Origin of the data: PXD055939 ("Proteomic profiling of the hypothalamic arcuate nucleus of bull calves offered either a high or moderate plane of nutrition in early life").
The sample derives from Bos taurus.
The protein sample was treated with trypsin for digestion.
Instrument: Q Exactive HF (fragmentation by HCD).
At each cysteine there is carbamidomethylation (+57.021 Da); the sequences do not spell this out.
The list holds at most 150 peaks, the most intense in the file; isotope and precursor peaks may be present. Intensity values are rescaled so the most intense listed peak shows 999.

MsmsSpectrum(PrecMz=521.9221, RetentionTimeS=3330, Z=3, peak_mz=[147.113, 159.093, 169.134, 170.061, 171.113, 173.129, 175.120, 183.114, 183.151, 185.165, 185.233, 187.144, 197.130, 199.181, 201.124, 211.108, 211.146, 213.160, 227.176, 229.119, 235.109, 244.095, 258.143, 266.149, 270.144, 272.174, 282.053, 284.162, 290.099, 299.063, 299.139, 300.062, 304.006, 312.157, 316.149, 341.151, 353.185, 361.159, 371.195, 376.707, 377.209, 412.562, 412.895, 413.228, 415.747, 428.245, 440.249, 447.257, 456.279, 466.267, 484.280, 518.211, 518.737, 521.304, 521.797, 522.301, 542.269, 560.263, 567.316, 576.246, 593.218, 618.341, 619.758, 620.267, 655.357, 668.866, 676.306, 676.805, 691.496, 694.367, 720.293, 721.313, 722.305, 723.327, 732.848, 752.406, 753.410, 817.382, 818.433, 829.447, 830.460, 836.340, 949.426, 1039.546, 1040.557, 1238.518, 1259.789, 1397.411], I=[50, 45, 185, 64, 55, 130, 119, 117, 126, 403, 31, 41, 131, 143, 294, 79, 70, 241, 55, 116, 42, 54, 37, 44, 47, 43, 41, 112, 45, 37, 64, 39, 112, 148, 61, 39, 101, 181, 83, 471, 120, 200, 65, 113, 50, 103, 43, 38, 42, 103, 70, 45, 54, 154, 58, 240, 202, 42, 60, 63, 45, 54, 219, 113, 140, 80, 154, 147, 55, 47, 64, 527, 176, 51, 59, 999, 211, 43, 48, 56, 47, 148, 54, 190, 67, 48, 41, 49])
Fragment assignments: no ion series assigned
Match: unknown
Neutral mass: 1562.744 Da